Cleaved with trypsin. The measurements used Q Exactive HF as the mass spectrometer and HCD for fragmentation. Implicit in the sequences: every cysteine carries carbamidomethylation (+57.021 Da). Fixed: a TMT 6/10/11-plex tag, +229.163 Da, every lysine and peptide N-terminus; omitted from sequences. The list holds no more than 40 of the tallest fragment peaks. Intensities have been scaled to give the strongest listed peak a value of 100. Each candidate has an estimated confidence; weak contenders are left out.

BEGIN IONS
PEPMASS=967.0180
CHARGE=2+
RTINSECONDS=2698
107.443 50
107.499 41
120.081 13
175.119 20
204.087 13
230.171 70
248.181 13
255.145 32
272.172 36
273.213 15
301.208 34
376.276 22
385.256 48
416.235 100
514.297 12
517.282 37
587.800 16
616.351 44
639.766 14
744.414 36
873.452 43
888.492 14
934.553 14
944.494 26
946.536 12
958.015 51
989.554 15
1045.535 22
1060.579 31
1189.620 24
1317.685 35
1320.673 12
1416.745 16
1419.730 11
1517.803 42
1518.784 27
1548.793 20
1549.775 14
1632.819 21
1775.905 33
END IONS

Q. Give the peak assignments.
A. y1+ +R at 175.119, y2+ +P at 272.172, y3+ +L at 385.256, y4+ +E at 514.297, y7+ +FQV at 888.492, y8+ +T at 989.554, y9+ +A at 1060.579, y10+ +E at 1189.620, y11+ +Q at 1317.685, y12+ +V at 1416.745, y13+ +T at 1517.803, y14+ +D at 1632.819, b1+ +A at 301.208, b2+ +D at 416.235, b3+ +T at 517.282, b4+ +V at 616.351, b5+ +Q at 744.414, b6+ +E at 873.452, b7+ +A at 944.494, b8+ +T at 1045.535, b10+ +FQ at 1320.673, b11+ +V at 1419.730, b12+ +E at 1548.793, y2-NH3+ at 255.145, a1+ at 273.213, precursor-H2O++ at 958.015, immonium F at 120.081, tag ion at 230.171

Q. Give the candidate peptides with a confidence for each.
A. ADTVQEATFQVELPR
Confidence: 99%

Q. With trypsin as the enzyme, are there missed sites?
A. Zero missed sites.

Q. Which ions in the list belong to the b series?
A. b1, b2, b3, b4, b5, b6, b7, b8, b10, b11 and b12.

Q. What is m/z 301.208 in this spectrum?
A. That peak, m/z 301.208, is b1+: the first residue (A), charge 1+.